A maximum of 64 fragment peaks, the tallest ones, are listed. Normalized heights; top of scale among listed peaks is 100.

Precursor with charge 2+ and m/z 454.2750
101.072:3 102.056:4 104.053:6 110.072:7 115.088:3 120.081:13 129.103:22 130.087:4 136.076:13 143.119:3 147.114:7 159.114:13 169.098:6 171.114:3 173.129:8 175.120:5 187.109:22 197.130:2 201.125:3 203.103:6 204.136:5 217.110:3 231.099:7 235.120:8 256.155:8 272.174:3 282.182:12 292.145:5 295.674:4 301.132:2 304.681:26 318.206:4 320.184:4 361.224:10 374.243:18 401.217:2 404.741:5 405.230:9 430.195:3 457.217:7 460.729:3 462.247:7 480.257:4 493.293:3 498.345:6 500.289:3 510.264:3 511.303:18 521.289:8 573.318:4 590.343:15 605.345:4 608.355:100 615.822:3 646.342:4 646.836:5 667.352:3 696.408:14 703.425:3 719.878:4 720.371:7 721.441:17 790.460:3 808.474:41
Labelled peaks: H immonium = 110.072, y1-H2O = 129.103, y1-NH3 = 130.087, internal-GL-CO = 143.119, y1 = 147.114, a2 = 159.114, b2-H2O = 169.098, internal-GL = 171.114, internal-SL-CO = 173.129, b2 = 187.109, internal-SL = 201.125, y2 = 204.136, internal-PH = 235.120, y5++ = 256.155, b3-H2O = 282.182, internal-PHG = 292.145, y6++ = 304.681, y7++ = 361.224, y4 = 374.243, y8++ = 404.741, internal-LPHG = 405.230, internal-PHGLG = 462.247, y5 = 511.303, b6-H2O = 573.318, y6 = 608.355, y7 = 721.441, y8-H2O = 790.460, y8 = 808.474
Suggested sequence: VSLPHGLGK
Confidence in the match: very high
Modifications: none
Molecular formula: C41H70N12O11
Error: +7.4 ppm
Bonds covered: 7 of 8
Source protein: Large ribosomal subunit protein uL1 (rplA, A0A4P6HIM8)
Residues: 63-71
Precursor neutral mass: 906.535 Da
Peptide ends: one end was not made by the enzyme
Stretches of unproven order: G6-L7

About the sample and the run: Experimental condition: material: cells; genotype: wild type; treatment: electron donor: methanol; dose: 20 mM; medium: sulfate basal medium with cobalt and vitamin B12; time: mid-exponential phase. The peptides result from digestion with trypsin. These are HCD spectra acquired on Orbitrap Exploris 480.